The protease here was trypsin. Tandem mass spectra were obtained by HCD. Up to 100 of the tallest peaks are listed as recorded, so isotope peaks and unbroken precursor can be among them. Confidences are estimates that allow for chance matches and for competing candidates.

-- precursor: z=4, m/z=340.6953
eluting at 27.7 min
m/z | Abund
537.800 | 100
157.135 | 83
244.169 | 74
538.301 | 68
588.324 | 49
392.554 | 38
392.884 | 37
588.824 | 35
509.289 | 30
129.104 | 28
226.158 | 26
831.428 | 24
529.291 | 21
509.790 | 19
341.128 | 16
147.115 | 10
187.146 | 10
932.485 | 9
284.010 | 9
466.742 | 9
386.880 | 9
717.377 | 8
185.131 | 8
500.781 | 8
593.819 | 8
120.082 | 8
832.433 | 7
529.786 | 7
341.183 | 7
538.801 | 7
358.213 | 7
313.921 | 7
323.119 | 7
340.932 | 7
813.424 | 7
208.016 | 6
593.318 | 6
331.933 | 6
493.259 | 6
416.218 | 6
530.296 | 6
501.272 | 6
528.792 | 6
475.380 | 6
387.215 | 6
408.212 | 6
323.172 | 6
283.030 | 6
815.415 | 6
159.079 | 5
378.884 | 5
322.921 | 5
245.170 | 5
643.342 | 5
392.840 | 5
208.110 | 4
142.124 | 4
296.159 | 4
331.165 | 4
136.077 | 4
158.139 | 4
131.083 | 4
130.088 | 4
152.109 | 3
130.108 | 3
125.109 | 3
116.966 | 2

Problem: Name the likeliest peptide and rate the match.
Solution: ALTGFRNNKNPK
Chance of being right: 99%
Lower-ranked matches: -

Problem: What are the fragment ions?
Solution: y1 147.115, y2 244.169, y3 358.213, y8^2 509.289, y9^2 537.800, y10^2 588.324, y10^3 392.554, b2 185.131, y1-18 129.104, y1-17 130.088, y2-18 226.158, y8-17^2 500.781, y9-17^2 529.291, a2 157.135, int(TG-28) 131.083, int(TG) 159.079, Imm-F 120.082, y1-18+i 130.108, a2+i 158.139, y2+i 245.170, y8^2+i 509.790, y9^2+i 538.301, y9^2+2i 538.801, y10^2+i 588.824

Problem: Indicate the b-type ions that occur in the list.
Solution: b2.

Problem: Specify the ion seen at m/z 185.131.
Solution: m/z 185.131 corresponds to b2, i.e. the first 2 residues (AL), charge 1+.

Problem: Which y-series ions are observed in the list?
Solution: y1, y2, y3, y8, y9 and y10.